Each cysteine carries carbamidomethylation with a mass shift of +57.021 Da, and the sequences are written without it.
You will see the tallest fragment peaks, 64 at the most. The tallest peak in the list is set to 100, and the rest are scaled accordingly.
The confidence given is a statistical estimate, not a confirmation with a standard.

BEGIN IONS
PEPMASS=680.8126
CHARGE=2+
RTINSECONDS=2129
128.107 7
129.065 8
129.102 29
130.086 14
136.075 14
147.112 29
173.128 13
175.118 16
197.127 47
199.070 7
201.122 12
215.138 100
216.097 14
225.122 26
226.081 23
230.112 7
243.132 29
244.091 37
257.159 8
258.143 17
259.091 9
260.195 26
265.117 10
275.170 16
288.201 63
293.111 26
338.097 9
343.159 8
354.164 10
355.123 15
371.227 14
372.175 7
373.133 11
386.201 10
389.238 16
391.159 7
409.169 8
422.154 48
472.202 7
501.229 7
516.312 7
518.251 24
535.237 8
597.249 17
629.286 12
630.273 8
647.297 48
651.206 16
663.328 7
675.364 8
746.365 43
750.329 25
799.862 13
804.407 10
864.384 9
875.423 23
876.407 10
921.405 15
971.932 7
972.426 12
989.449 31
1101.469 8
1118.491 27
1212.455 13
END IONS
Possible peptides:
#1 ELENEVENEQK, 0.99
Chemical formula: C55H89N15O25; Monoisotopic mass: 1359.6154 Da; Intensity explained: 55%; Backbone bonds with an ion: 7 of 10; Precursor neutral mass: 1359.611 Da
Peak identities:
- 147.11: y1
- 275.17: y2
- 518.25: y4
- 647.30: y5
- 746.37: y6
- 989.45: y8
- 1118.49: y9
- 243.13: b2
- 372.18: b3
- 129.10: y1-H2O
- 130.09: y1-NH3
- 257.16: y2-H2O
- 258.14: y2-NH3
- 386.20: y3-H2O
- 501.23: y4-NH3
- 629.29: y5-H2O
- 630.27: y5-NH3
- 972.43: y8-NH3
- 1101.47: y9-NH3
- 225.12: b2-H2O
- 354.16: b3-H2O
- 597.25: b5-H2O
- 215.14: a2
- 216.10: int. EN-CO
- 226.08: int. EN-H2O
- 244.09: int. EN
- 343.16: int. NEV
- 355.12: int. ENE-H2O
- 373.13: int. ENE
- 472.20: int. ENEV

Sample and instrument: The sample was taken from Mus musculus. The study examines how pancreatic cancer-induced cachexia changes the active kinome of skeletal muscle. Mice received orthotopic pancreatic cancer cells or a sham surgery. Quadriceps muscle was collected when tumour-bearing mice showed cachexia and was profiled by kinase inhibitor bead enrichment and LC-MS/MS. Sample details: strain: C57BL/6J; material: quadriceps muscle; extract: multiplexed kinase inhibitor bead enrichment. Proteolysis: trypsin. Instrument = Q Exactive HF; fragmentation = HCD.